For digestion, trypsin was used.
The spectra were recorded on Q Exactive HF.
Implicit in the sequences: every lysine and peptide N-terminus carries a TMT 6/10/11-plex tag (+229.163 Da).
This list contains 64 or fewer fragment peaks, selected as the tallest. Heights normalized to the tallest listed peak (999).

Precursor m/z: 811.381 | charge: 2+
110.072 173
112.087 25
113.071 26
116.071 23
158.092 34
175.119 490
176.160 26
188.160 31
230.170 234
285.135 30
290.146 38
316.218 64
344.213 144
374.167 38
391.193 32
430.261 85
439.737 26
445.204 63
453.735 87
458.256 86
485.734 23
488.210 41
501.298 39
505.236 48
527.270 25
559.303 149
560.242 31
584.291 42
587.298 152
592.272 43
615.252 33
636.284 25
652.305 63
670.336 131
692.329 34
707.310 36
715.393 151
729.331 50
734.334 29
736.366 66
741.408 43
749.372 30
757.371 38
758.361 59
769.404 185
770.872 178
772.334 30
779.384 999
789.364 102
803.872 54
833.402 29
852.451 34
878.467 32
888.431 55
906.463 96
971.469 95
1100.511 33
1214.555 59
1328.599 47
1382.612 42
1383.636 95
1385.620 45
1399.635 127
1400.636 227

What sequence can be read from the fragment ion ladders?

The precursor, m/z 811.381 with charge state 2+, has neutral mass 1620.747 Da.

In the y series, reading runs from the C-terminus and begins at water plus a proton (19.018):
y1 175.119: +156.101 = R
y2 290.146: +115.027 = D
y3 391.193: +101.047 = T
y4 505.236: +114.043 = N
y5 652.305: +147.069 = F
y6 789.364: +137.059 = H
y7 888.431: +99.067 = V
The last y ion falls 733.32 short of MH+, which corresponds to a gap, left open

Start at 1.007 (a proton) and follow the b series from the N-terminus:
b1 344.213: +343.206 = N with the terminal +229.16
b2 458.256: +114.043 = N
b3 587.298: +129.042 = E
b4 734.334: +147.036 = M(+15.99)
b5 833.402: +99.068 = V

The peptide in the match is NNEM[Oxidation]VHFNTDR, at 1620.752 Da by calculation.

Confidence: secure
Peak assignments: 175.119 y1 | 290.146 y2 | 391.193 y3 | 505.236 y4 | 652.305 y5 | 789.364 y6 | 888.431 y7 | 344.213 b1 | 458.256 b2 | 587.298 b3 | 734.334 b4 | 833.402 b5 | 485.734 b6 2+ | 158.092 y1-NH3 | 374.167 y3-NH3 | 488.210 y4-NH3 | 772.334 y6-NH3 | 971.469 y8-CH4SO | 670.336 b4-CH4SO | 769.404 b5-CH4SO | 906.463 b6-CH4SO | 1100.511 b7-NH3 | 1214.555 b8-NH3 | 1383.636 b10-CH4SO | 316.218 a1 | 430.261 a2 | 559.303 a3 | 779.384 parent-CH4SO 2+ | 110.072 immonium H | 112.087 immonium R-NH3 | 230.170 whole tag